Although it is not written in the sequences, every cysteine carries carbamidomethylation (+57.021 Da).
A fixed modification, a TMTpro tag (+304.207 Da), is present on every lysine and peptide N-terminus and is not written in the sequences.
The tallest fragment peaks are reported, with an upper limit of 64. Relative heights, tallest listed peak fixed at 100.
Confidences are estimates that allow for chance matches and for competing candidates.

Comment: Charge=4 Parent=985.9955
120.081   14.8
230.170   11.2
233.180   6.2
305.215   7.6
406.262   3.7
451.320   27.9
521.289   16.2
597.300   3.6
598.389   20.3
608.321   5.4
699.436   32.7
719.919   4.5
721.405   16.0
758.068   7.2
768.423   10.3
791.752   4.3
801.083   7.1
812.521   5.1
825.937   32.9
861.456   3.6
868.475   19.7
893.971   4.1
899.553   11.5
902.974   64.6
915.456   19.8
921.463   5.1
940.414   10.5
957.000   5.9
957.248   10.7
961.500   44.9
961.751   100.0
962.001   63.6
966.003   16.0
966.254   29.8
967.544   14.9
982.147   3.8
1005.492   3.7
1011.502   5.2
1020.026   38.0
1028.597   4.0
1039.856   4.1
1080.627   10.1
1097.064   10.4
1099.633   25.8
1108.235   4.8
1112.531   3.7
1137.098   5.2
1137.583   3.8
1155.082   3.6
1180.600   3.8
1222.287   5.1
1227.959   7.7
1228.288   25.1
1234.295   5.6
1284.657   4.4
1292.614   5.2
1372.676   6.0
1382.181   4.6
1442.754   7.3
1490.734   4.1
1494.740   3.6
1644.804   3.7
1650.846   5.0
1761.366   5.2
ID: TDSLFVLPSRDDAT[Phospho]PVRDEPMDAESITFK
Posterior probability: 99%
Modifications: phosphorylation on T14; Molecular formula: C157[13C]14H273N38[15N]4O59PS; Precursor error: +1.7 ppm; Intensity explained: 71%; Bonds covered: 19 of 28; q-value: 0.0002; Protein: E3 ubiquitin-protein ligase RBBP6 (RBBP6, Q7Z6E9); Residues: 971-999; Organism: Homo sapiens; Neutral mass: 3939.953 Da; Residues whose order the peaks leave open: P8-D11, P15-E19, P20-D22
Interpreted peaks:
ion	m/z
F immonium	120.081
cleaved tag	305.215
b1	406.262
y1	451.320
b2	521.289
internal PVRDE	597.300
y2	598.389
b3	608.321
y3	699.436
b4	721.405
b11 2+	768.423
y4	812.521
b12 2+	825.937
b13 2+	861.456
b5	868.475
y5	899.553
b14-H3PO4 2+	902.974
p-H3PO4 4+	961.500
p-H3PO4 4+ isotope	961.751
p-H3PO4 4+ 2nd isotope	962.001
b6	967.544
y15 2+	1020.026
y6	1028.597
b7	1080.627
y17-H3PO4 2+	1097.064
y7	1099.633
b22-H3PO4 2+	1372.676
y22-H3PO4 2+	1382.181
y10	1442.754

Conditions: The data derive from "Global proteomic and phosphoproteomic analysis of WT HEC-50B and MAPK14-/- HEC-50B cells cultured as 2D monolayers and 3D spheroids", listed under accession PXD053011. The specimen is from Homo sapiens. The protease here was trypsin. These are HCD spectra acquired on Orbitrap Exploris 480.